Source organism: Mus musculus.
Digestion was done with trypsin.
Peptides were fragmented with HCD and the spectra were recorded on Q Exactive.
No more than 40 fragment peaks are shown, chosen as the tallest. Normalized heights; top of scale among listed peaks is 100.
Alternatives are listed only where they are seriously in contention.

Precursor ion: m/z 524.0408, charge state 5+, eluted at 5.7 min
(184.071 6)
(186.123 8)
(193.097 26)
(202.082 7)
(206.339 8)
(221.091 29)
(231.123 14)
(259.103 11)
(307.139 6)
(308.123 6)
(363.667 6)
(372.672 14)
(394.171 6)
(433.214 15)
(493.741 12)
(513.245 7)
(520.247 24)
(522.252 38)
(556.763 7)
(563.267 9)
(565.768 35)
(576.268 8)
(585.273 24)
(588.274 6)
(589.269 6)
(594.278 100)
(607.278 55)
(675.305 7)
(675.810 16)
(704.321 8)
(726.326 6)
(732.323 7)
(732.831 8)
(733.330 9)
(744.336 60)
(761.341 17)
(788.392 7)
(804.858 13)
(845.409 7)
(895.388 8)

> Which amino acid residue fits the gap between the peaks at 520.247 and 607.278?
Spacing 87.031 -> serine (S), residue mass 87.032.

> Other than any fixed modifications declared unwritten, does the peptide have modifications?
No modification to report.

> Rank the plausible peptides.
#1 YGSGGGSKGGSISGGGYGSGGGKHSSGGGSR	99%

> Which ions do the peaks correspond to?
m/z 594.278: y14^2
m/z 744.336: y8
m/z 607.278: y7
m/z 522.252: y12^2
m/z 565.768: y13^2
m/z 221.091: b2
m/z 193.097: a2
m/z 520.247: y6
m/z 585.273: y14-18^2
m/z 761.341: y18^2
m/z 675.810: y15^2
m/z 433.214: y5
m/z 372.672: y8^2
m/z 804.858: y19^2
m/z 493.741: y11^2
m/z 259.103: internal GSGG
m/z 733.330: b9-18
m/z 186.123: internal KG
m/z 704.321: y16^2
m/z 732.831: y17^2
m/z 895.388: b11
m/z 202.082: internal GSG
m/z 556.763: y13-18^2
m/z 513.245: y12-18^2
m/z 184.071: internal GSG-18
m/z 726.326: y8-18
m/z 589.269: y7-18
m/z 308.123: b3
m/z 363.667: y8-18^2